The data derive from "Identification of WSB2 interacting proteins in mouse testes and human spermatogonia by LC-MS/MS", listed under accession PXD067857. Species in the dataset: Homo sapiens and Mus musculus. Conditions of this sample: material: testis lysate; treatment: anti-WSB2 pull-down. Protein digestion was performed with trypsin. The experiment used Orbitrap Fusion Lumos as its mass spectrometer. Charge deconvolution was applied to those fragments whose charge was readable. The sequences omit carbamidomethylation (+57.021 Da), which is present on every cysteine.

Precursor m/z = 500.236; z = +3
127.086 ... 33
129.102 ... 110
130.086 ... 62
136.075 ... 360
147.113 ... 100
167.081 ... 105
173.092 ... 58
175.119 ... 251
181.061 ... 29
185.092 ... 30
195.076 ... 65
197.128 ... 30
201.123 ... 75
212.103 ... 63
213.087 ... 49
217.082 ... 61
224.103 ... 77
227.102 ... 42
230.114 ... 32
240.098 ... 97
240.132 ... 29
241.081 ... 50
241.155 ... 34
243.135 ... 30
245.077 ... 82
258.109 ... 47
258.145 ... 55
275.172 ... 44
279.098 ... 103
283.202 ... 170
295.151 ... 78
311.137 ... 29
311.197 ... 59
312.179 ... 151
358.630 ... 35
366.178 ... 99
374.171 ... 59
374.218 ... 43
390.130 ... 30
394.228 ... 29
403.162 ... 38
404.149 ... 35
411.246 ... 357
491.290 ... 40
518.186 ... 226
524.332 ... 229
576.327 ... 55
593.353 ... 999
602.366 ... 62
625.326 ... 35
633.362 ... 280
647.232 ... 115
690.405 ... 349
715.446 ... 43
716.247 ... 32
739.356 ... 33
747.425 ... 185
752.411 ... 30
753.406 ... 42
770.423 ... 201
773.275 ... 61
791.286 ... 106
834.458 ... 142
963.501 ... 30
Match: QEYDESGPS[Dehydrated]IVHR
Reliability: fairly high, 90%
Alternatives: none in contention
Chemical formula: C64H95N19O23
Calculated mass: 1497.6848 Da
Explained intensity: 66%
Bonds covered: 10 of 12
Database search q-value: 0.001
Order not fixed by the main ion series: Q1-E2, Y3-D4
Ions assigned:
Y immonium	136.075
internal PS[Dehydrated]	167.081
y1	175.119
internal ES	217.082
internal GPS[Dehydrated]	224.103
a2	230.114
b2-H2O	240.098
b2-NH3	241.081
internal DE	245.077
b2	258.109
internal YD	279.098
y2-NH3	295.151
internal SGPS[Dehydrated]	311.137
y2	312.179
y7²⁺	374.218
b3-H2O	403.162
b3-NH3	404.149
y3	411.246
b4-H2O	518.186
y4	524.332
y5-NH3	576.327
y5	593.353
b5-H2O	647.232
y6	690.405
y7	747.425
b7-H2O	791.286
y8	834.458
y9	963.501